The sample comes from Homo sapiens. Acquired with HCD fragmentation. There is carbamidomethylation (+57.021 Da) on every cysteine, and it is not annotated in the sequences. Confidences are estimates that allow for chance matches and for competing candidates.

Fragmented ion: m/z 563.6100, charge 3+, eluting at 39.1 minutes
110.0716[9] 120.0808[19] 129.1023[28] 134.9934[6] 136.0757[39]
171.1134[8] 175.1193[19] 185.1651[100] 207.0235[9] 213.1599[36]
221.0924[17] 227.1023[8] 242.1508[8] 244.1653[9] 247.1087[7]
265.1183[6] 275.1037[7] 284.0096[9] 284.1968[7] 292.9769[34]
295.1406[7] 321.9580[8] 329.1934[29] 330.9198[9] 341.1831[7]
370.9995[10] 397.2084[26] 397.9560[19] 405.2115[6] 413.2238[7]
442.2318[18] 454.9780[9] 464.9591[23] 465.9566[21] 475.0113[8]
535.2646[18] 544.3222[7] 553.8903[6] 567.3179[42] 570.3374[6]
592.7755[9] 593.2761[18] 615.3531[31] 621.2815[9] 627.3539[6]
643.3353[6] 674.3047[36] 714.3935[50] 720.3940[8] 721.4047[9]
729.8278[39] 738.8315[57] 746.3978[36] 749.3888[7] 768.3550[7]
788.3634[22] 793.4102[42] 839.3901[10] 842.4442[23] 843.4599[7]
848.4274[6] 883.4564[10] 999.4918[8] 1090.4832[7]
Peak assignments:
- 110.0716: imm(H)
- 136.0757: imm(Y)
- 175.1193: y1
- 185.1651: a2
- 213.1599: b2
- 242.1508: int QL
- 442.2318: y7²⁺
- 535.2646: y9²⁺
- 544.3222: y4
- 592.7755: y10²⁺
- 615.3531: y5
- 674.3047: y11²⁺
- 729.8278: y12-H2O²⁺
- 738.8315: y12²⁺
- 746.3978: y6
- 788.3634: y13²⁺
- 883.4564: y7
Putative peptide: LVEYDADHMAQLQR
How sure: 99%
Next best: none
Chemical formula: C72H113N21O24S; Theoretical neutral mass: 1687.7988 Da; Precursor error: +5.5 ppm; Matched intensity: 44%; From protein: Exocyst complex component 8 (EXOC8, Q8IYI6); Location: 189-202; Species: Homo sapiens; Neutral mass: 1687.808 Da